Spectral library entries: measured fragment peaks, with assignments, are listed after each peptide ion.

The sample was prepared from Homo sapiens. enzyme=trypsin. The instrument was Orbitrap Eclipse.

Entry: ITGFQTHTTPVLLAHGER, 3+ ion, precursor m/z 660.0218
    mass=1481.82;height=6 = b14 iso1
    mass=1480.82;height=6 = b14
    mass=1330.72;height=9 = y12
    mass=1296.69;height=19 = b12
    mass=1193.66;height=25 = y11
    mass=1183.61;height=26 = b11
    mass=1092.62;height=24 = y10
    mass=1070.53;height=8
    mass=991.57;height=65 = y9
    mass=987.49;height=20 = b9
    mass=969.48;height=16 = b9-H2O
    mass=932.99;height=80 = y17^2
    mass=923.98;height=16 = y17-H2O^2
    mass=894.52;height=9 = y8
    mass=882.46;height=100 = y16^2
    mass=874.41;height=9
    mass=873.46;height=17 = y16-H2O^2
    mass=856.39;height=7
    mass=853.95;height=9 = y15^2
    mass=846.35;height=6
    mass=810.08;height=8
    mass=800.37;height=7
    mass=795.45;height=48 = y7
    mass=785.39;height=6 = b7
    mass=780.42;height=15 = y14^2
    mass=773.36;height=13
    mass=771.91;height=13 = y14-NH3^2
    mass=771.41;height=9 = y14-H2O^2
    mass=755.35;height=9
    mass=751.85;height=8
    mass=716.39;height=23 = y13^2
    mass=682.36;height=66 = y6
    mass=672.31;height=10
    mass=665.86;height=19 = y12^2
    mass=656.86;height=8 = y12-H2O^2
    mass=654.35;height=40 = precursor-NH3^3
    mass=654.02;height=29 = precursor-H2O^3
    mass=648.85;height=16 = b12^2
    mass=622.66;height=47 = y17^3 iso1
    mass=622.33;height=37 = y17^3
    mass=597.34;height=6 = y11^2
    mass=592.31;height=17 = b11^2
    mass=588.64;height=34 = y16^3
    mass=578.31;height=9
    mass=569.64;height=7 = y15^3
    mass=569.28;height=78 = y5
    mass=520.76;height=6
    mass=498.24;height=57 = y4
    mass=496.29;height=25 = y9^2
    mass=434.20;height=6 = int. TGFQ
    mass=398.23;height=13 = y7^2
    mass=391.23;height=9
    mass=361.18;height=26 = y3
    mass=341.69;height=13 = y6^2
    mass=285.14;height=13 = y5^2
    mass=254.15;height=11 = b3-H2O
    mass=249.62;height=15 = y4^2
    mass=239.11;height=7 = int. TH
    mass=215.14;height=31 = b2
    mass=197.13;height=8 = b2-H2O
    mass=187.14;height=40 = a2
    mass=181.54;height=11
    mass=175.12;height=11 = y1
    mass=169.13;height=7
ID confidence: firm, 99%

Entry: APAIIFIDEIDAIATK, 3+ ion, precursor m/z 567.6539
    mass=1269.67;height=3 = b12
    mass=1198.63;height=3 = b11
    mass=975.50;height=32 = y9
    mass=970.52;height=37 = b9
    mass=957.49;height=5 = y9-H2O
    mass=942.53;height=3 = a9
    mass=860.47;height=16 = y8
    mass=857.44;height=4
    mass=841.48;height=21 = b8
    mass=816.42;height=6
    mass=744.47;height=5
    mass=731.43;height=35 = y7
    mass=726.45;height=15 = b7
    mass=655.42;height=3 = int. PAIIFI
    mass=618.35;height=100 = y6
    mass=613.37;height=39 = b6
    mass=600.33;height=3 = y6-H2O
    mass=585.38;height=7 = a6
    mass=542.33;height=7 = int. PAIIF
    mass=535.16;height=5
    mass=514.68;height=3
    mass=505.23;height=3 = int. FIDE
    mass=503.32;height=20 = y5
    mass=500.29;height=7
    mass=496.65;height=3
    mass=488.25;height=3 = y9^2
    mass=479.25;height=3 = y9-H2O^2
    mass=466.30;height=23 = b5
    mass=459.28;height=3
    mass=438.31;height=5 = a5
    mass=432.28;height=12 = y4
    mass=419.23;height=2
    mass=415.25;height=3 = y4-NH3
    mass=395.27;height=7 = int. PAII
    mass=376.19;height=5 = int. FID
    mass=371.23;height=4
    mass=371.19;height=3 = int. DAIA
    mass=366.22;height=8 = y7^2
    mass=358.16;height=4 = int. IDE
    mass=353.22;height=15 = b4
    mass=331.17;height=4
    mass=327.20;height=5
    mass=325.22;height=6 = a4
    mass=319.20;height=20 = y3
    mass=300.16;height=5 = int. IDA
    mass=287.15;height=5
    mass=283.18;height=7
    mass=282.18;height=7 = int. PAI
    mass=261.16;height=3 = int. IF
    mass=248.16;height=9 = y2
    mass=245.08;height=14 = int. DE
    mass=243.12;height=4
    mass=240.13;height=5 = b3
    mass=239.15;height=6
    mass=233.16;height=3 = int. IF-CO
    mass=229.12;height=8 = int. ID
    mass=221.14;height=3
    mass=217.08;height=4 = int. DE-CO
    mass=195.12;height=6
    mass=181.54;height=8
    mass=177.11;height=16
    mass=175.10;height=3
    mass=169.10;height=6 = b2
    mass=155.07;height=4
ID confidence: firm, 99%

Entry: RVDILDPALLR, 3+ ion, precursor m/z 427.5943
    mass=880.49;height=2 = b8
    mass=712.40;height=65 = b6
    mass=695.37;height=3 = b6-NH3
    mass=694.39;height=2 = b6-H2O
    mass=684.40;height=19 = y6
    mass=669.42;height=3
    mass=640.41;height=4
    mass=638.40;height=2
    mass=614.40;height=2
    mass=597.37;height=29 = b5
    mass=569.38;height=100 = y5
    mass=556.33;height=3
    mass=552.35;height=3 = y5-NH3
    mass=484.29;height=88 = b4
    mass=472.32;height=35 = y4
    mass=457.27;height=2
    mass=456.29;height=3 = a4
    mass=419.26;height=4
    mass=405.23;height=2 = b7^2
    mass=401.29;height=25 = y3
    mass=395.27;height=1 = int. PALL
    mass=393.10;height=3
    mass=384.26;height=1 = y3-NH3
    mass=383.74;height=4
    mass=381.25;height=1
    mass=371.20;height=40 = b3
    mass=356.70;height=1 = b6^2
    mass=354.18;height=2 = b3-NH3
    mass=342.72;height=1
    mass=342.71;height=6 = y6^2
    mass=325.19;height=3
    mass=304.18;height=1
    mass=299.22;height=1
    mass=299.19;height=2 = b5^2
    mass=288.20;height=7 = y2
    mass=285.19;height=60 = y5^2
    mass=285.19;height=1
    mass=284.12;height=2 = int. DPA
    mass=282.18;height=6 = int. PAL
    mass=271.18;height=2 = y2-NH3
    mass=256.18;height=1 = b2
    mass=229.12;height=8 = int. DI
    mass=227.18;height=1 = int. IL
    mass=218.15;height=1
    mass=213.09;height=1 = int. DP
    mass=211.14;height=1
    mass=201.12;height=1 = int. DI-CO
    mass=199.18;height=1 = int. IL-CO
    mass=185.09;height=2 = int. DP-CO
    mass=183.15;height=1
    mass=181.54;height=1
    mass=175.12;height=8 = y1
    mass=169.10;height=6 = int. PA
ID confidence: firm, 99%

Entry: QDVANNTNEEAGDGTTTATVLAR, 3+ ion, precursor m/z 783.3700
    mass=1358.54;height=9 = b13
    mass=1243.52;height=9 = b12
    mass=1233.64;height=26 = y13
    mass=1215.63;height=13 = y13-H2O
    mass=1186.49;height=9 = b11
    mass=1169.47;height=8 = b11-NH3
    mass=1162.60;height=56 = y12
    mass=1144.59;height=19 = y12-H2O
    mass=1115.46;height=25 = b10
    mass=1105.58;height=24 = y11
    mass=1098.43;height=9 = b10-NH3
    mass=1052.46;height=18
    mass=1050.06;height=11
    mass=990.56;height=60 = y10
    mass=986.42;height=26 = b9
    mass=972.54;height=10 = y10-H2O
    mass=969.39;height=11 = b9-NH3
    mass=961.04;height=9
    mass=933.53;height=28 = y9
    mass=886.37;height=9
    mass=857.37;height=11 = b8
    mass=851.35;height=12
    mass=841.85;height=11
    mass=832.49;height=100 = y8
    mass=800.33;height=20
    mass=791.32;height=8
    mass=777.70;height=85 = precursor-NH3^3
    mass=777.36;height=44 = precursor-H2O^3
    mass=776.37;height=8
    mass=771.70;height=62
    mass=771.36;height=36
    mass=765.36;height=14
    mass=758.81;height=12
    mass=751.36;height=13
    mass=743.33;height=15 = b7
    mass=741.29;height=8
    mass=731.44;height=81 = y7
    mass=726.30;height=17 = b7-NH3
    mass=671.27;height=8
    mass=656.29;height=19
    mass=642.28;height=13 = b6
    mass=630.39;height=70 = y6
    mass=608.32;height=10 = y13-H2O^2
    mass=593.75;height=14
    mass=563.79;height=9
    mass=559.35;height=65 = y5
    mass=558.23;height=13
    mass=549.72;height=10
    mass=528.24;height=12 = b5
    mass=493.71;height=18
    mass=458.31;height=27 = y4
    mass=416.75;height=8 = y8^2
    mass=414.20;height=22 = b4
    mass=397.17;height=9 = b4-NH3
    mass=396.19;height=8 = b4-H2O
    mass=373.13;height=14 = int. NEE
    mass=359.24;height=31 = y3
    mass=343.16;height=23 = b3
    mass=326.13;height=13 = b3-NH3
    mass=325.15;height=9 = b3-H2O
    mass=246.16;height=26 = y2
    mass=244.09;height=30 = b2
    mass=181.54;height=75
    mass=175.12;height=11 = y1
ID confidence: firm, 99%